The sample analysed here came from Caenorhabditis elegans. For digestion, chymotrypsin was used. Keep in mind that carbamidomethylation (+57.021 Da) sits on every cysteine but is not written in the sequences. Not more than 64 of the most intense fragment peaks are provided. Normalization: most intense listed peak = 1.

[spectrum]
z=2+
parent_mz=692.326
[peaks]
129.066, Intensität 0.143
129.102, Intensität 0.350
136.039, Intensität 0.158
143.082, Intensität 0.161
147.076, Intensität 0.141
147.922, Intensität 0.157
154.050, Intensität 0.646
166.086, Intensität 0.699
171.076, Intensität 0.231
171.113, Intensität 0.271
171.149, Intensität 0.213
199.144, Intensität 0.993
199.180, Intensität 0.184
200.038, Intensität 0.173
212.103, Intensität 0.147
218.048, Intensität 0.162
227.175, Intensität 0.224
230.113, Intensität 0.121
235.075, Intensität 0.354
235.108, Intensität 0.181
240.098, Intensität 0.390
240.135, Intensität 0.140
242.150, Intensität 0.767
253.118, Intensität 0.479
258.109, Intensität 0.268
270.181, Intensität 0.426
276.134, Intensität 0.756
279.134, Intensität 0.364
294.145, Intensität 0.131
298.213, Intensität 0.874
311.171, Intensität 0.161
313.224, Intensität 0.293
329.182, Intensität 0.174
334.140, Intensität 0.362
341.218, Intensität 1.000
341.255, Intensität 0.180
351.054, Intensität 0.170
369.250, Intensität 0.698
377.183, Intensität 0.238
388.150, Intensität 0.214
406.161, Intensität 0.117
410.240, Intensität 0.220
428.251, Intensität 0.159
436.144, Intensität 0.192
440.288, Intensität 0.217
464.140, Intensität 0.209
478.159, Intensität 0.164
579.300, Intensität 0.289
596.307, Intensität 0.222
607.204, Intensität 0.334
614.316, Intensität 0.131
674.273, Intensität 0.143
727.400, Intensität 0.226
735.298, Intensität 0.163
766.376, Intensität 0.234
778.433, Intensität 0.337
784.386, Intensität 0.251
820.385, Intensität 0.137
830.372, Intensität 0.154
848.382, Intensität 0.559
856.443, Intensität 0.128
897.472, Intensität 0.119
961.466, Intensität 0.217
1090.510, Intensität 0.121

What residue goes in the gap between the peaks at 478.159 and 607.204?
Gap 129.045: glutamate (E), residue mass 129.043.

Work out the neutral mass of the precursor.
With 1.00728 as the proton mass, (m/z − 1.00728) × 2 = 1382.637 Da.

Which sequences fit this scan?
1. SM(ox)ENEKLIEQF, 0.99

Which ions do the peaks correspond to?
166.086 y1+ | 171.076 b2-CH4SO+ | 235.075 b2+ | 276.134 y2-H2O+ | 294.145 y2+ | 406.161 y3-NH3+ | 478.159 b4+ | 607.204 b5+ | 735.298 b6+ | 784.386 b7-CH4SO+ | 820.385 a7+ | 830.372 b7-H2O+ | 848.382 b7+ | 897.472 b8-CH4SO+ | 961.466 b8+ | 1090.510 b9+